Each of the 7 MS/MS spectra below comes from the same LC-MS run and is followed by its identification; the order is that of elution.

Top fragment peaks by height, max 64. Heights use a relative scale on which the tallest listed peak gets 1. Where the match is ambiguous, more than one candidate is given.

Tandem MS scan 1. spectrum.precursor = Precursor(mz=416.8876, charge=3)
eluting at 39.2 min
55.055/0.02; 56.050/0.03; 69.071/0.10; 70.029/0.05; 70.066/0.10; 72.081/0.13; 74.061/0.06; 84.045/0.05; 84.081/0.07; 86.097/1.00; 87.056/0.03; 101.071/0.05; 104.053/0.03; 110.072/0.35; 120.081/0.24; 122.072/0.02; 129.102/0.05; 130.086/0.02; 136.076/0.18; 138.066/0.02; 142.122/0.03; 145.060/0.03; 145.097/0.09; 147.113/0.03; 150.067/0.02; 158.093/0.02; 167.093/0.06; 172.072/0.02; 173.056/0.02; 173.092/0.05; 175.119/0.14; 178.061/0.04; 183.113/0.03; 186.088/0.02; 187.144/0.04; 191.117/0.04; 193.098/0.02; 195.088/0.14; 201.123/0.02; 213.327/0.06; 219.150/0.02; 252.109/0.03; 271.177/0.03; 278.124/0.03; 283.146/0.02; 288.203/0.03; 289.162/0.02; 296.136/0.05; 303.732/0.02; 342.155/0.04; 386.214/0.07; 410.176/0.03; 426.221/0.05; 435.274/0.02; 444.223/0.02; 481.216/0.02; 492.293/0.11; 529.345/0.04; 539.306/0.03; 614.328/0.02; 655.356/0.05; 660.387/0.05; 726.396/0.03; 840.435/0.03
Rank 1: ITGHNAYGFLR
ID confidence: very high
Peak annotations:
  74.061 imm(T)
  86.097 imm(L/I)
  87.056 imm(N)
  110.072 imm(H)
  120.081 imm(F)
  136.076 imm(Y)
  158.093 y1-NH3
  167.093 GH-CO internal
  175.119 y1
  186.088 NA internal
  187.144 a2
  195.088 GH internal
  252.109 HN internal
  271.177 y2-NH3
  278.124 TGH-H2O internal
  288.203 y2
  296.136 TGH internal
  410.176 TGHN internal
  435.274 y3
  492.293 y4
  655.356 y5
  726.396 y6
  840.435 y7

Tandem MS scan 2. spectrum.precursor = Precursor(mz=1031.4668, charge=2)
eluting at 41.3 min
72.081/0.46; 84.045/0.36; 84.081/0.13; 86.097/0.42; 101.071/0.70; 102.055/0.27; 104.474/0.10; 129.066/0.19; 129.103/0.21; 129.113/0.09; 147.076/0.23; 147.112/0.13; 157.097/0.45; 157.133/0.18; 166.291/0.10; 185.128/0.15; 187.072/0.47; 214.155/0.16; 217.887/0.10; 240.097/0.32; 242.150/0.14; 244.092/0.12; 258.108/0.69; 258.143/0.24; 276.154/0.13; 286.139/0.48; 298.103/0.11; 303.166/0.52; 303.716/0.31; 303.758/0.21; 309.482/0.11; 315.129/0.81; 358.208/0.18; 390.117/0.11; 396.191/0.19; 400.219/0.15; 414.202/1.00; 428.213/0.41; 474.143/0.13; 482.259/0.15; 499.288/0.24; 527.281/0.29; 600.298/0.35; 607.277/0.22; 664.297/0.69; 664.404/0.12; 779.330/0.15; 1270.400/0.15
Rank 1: VGEQIDDDQVLADGPSM[Oxidation]EK
ID confidence: very high
Peak annotations:
  72.081 imm(V)
  84.045 imm(E-H2O)
  84.081 imm(K-NH3)
  86.097 imm(L/I)
  101.071 imm(Q)
  102.055 imm(E)
  129.103 a2
  147.112 y1
  157.097 b2
  244.092 ADG internal
  258.143 a3
  276.154 y2
  286.139 b3
  315.129 GEQ internal
  396.191 b4-H2O
  414.202 b4
  428.213 GEQI internal
  474.143 DDDQ internal
  499.288 a5
  527.281 b5
  600.298 y6-CH4SO
  607.277 y5
  664.297 y6
  779.330 y7

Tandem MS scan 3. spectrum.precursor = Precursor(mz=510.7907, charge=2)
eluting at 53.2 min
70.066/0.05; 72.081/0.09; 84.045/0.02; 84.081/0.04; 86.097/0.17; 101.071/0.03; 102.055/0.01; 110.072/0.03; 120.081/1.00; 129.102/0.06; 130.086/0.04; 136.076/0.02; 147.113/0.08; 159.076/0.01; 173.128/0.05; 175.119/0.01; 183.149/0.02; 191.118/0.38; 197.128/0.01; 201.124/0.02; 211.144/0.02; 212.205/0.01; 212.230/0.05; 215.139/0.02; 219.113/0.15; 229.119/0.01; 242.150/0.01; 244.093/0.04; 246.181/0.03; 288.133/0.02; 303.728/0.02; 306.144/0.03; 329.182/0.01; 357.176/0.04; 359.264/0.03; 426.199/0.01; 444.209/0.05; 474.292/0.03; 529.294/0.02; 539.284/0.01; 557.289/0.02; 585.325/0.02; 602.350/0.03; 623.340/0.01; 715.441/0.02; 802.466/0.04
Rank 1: FASLQDLVK
ID confidence: very high
Peak annotations:
  72.081 imm(V)
  84.045 imm(Q-NH3)
  84.081 imm(K-NH3)
  86.097 imm(L/I)
  101.071 imm(Q)
  120.081 imm(F)
  129.102 y1-H2O
  130.086 y1-NH3
  147.113 y1
  159.076 AS internal
  173.128 SL-CO internal
  191.118 a2
  201.124 SL internal
  219.113 b2
  229.119 DL internal
  242.150 LQ internal
  244.093 QD internal
  246.181 y2
  288.133 b3-H2O
  306.144 b3
  329.182 SLQ internal
  357.176 LQD internal
  359.264 y3
  444.209 SLQD internal
  474.292 y4
  585.325 y5-NH3
  602.350 y5
  715.441 y6
  802.466 y7

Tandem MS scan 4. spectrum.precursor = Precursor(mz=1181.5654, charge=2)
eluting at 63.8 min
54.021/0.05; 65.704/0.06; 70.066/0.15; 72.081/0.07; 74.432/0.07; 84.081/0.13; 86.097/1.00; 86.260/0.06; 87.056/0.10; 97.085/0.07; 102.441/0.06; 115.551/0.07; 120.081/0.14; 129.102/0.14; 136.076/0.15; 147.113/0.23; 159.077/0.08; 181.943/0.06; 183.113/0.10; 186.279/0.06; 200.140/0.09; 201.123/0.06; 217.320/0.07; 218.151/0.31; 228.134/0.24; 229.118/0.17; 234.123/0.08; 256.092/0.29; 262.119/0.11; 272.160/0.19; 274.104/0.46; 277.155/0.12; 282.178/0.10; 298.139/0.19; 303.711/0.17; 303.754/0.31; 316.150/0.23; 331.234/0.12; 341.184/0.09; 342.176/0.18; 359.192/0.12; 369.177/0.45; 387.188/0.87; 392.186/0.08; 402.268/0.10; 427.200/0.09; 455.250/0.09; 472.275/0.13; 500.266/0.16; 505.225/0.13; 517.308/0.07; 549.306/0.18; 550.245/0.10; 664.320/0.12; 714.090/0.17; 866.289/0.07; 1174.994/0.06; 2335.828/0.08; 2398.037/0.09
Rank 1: IDSALYNGDTIQPFYDSMIAK
ID confidence: high
Peak annotations:
  70.066 imm(P)
  84.081 imm(K-NH3)
  86.097 imm(L/I)
  87.056 imm(N)
  120.081 imm(F)
  129.102 y1-H2O
  136.076 imm(Y)
  147.113 y1
  159.077 SA internal
  200.140 y2-H2O
  201.123 a2
  218.151 y2
  229.118 b2
  256.092 DSA-H2O internal
  272.160 SAL internal
  274.104 DSA internal
  277.155 LY internal
  298.139 b3-H2O
  316.150 b3
  331.234 y3
  359.192 a4
  369.177 b4-H2O
  387.188 b4
  472.275 a5
  500.266 b5
  549.306 y5

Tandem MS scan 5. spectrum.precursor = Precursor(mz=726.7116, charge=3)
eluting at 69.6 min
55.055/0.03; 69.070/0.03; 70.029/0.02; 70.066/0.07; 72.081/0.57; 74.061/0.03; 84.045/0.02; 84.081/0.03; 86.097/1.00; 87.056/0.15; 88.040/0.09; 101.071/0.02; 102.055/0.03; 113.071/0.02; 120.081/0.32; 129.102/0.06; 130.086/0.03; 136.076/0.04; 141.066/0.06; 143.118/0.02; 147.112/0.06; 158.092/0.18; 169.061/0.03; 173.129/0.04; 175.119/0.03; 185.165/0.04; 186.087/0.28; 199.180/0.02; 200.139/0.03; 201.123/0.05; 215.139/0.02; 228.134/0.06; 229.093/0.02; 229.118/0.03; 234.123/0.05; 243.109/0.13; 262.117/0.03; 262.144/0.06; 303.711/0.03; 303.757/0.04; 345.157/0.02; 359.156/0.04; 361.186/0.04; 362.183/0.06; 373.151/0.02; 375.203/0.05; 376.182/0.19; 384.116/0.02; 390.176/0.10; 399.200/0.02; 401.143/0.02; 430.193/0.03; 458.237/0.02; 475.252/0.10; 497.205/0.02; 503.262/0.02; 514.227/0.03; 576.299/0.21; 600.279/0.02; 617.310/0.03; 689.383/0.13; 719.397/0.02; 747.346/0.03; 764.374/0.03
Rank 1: NAGFINFVIDGNNLITVNDK
ID confidence: very high
Peak annotations:
  72.081 imm(V)
  74.061 y1++
  84.081 imm(K-NH3)
  86.097 imm(L/I)
  87.056 a1
  88.040 imm(D)
  120.081 imm(F)
  129.102 y1-H2O
  130.086 y1-NH3
  147.112 y1
  158.092 a2
  169.061 b2-NH3
  173.129 TV-CO internal
  186.087 b2
  200.139 IN-CO internal
  201.123 TV internal
  215.139 IT internal
  228.134 IN internal
  229.093 NN internal
  229.118 ID internal
  234.123 NF-CO internal
  243.109 b3
  262.117 NF internal
  262.144 y2
  359.156 y3-NH3
  361.186 NFV internal
  362.183 a4
  373.151 b4-NH3
  375.203 FIN internal
  376.182 y3
  390.176 b4
  399.200 GNNL internal
  401.143 DGNN internal
  430.193 TVND internal
  475.252 y4
  503.262 b5
  576.299 y5
  600.279 b6-NH3
  617.310 b6
  689.383 y6
  747.346 b7-NH3
  764.374 b7

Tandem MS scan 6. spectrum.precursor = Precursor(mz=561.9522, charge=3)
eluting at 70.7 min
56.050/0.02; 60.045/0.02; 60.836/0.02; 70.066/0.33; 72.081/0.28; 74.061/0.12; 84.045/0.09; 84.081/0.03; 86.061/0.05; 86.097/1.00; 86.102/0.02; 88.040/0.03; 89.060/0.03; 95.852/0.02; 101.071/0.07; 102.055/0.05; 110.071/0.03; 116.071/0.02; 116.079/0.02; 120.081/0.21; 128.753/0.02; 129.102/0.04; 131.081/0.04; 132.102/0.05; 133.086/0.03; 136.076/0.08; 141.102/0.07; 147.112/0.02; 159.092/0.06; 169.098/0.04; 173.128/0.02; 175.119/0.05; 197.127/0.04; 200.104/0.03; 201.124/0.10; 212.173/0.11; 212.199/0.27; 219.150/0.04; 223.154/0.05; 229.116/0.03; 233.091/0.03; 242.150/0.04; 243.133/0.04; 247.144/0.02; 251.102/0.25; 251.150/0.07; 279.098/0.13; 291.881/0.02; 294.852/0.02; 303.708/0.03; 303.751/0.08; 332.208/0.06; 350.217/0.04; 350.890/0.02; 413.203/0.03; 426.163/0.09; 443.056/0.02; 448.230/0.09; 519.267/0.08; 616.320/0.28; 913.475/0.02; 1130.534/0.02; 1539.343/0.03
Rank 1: DYFVTDLTLPAWSR
ID confidence: high
Peak annotations:
  60.045 imm(S)
  70.066 imm(P)
  72.081 imm(V)
  74.061 imm(T)
  86.097 imm(L/I)
  88.040 a1
  120.081 imm(F)
  136.076 imm(Y)
  141.102 PA-CO internal
  159.092 imm(W)
  169.098 PA internal
  173.128 VT-CO internal
  175.119 y1
  201.124 VT internal
  219.150 FV-CO internal
  229.116 DL internal
  247.144 FV internal
  251.102 a2
  279.098 b2
  426.163 b3
  448.230 y3
  519.267 y4
  616.320 y5

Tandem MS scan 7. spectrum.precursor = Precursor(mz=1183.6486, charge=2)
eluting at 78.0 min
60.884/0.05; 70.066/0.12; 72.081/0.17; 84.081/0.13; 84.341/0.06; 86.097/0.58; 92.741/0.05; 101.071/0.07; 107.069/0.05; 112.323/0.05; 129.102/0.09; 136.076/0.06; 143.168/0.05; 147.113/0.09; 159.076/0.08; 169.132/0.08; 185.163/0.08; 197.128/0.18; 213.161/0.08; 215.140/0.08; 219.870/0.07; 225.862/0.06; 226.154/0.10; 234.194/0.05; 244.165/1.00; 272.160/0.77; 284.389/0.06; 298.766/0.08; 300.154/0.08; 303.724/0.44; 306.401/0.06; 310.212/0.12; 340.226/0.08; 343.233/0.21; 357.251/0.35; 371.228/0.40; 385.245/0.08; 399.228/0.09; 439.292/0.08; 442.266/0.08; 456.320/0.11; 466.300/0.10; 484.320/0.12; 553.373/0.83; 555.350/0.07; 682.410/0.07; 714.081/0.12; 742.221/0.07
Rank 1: TGLVLADLTWSGDEELLPVLPK
ID confidence: high
Peak annotations:
  70.066 imm(P)
  72.081 imm(V)
  84.081 imm(K-NH3)
  86.097 imm(L/I)
  129.102 y1-H2O
  147.113 y1
  159.076 b2
  169.132 PV-CO internal
  185.163 LV-CO internal
  197.128 PV internal
  213.161 LV internal
  215.140 LT internal
  226.154 y2-H2O
  244.165 y2
  272.160 b3
  300.154 LAD internal
  310.212 LPV internal
  340.226 y3-NH3
  343.233 a4
  357.251 y3
  371.228 b4
  439.292 y4-NH3
  456.320 y4
  466.300 b5-H2O
  484.320 b5
  553.373 y5
  555.350 b6

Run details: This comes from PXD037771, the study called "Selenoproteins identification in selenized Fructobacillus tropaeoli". Derived from Fructobacillus tropaeoli. Cell-free extract separated by SEC (Superdex 200) with ICP-MS detection of Se; main peak collected, reduced (DTT), alkylated (iodoacetamide), trypsin digested on filter; nanoLC C18 90 min gradient, Q Exactive HF MS/MS. Experimental condition: strain: CRL 2034; material: cell-free extract; medium: MRSf; time: 24 h growth; extract: size-exclusion chromatography selenium peak fraction, trypsin digest. The peptides come from proteins digested with trypsin. Fragmentation: HCD; instrument: Q Exactive HF.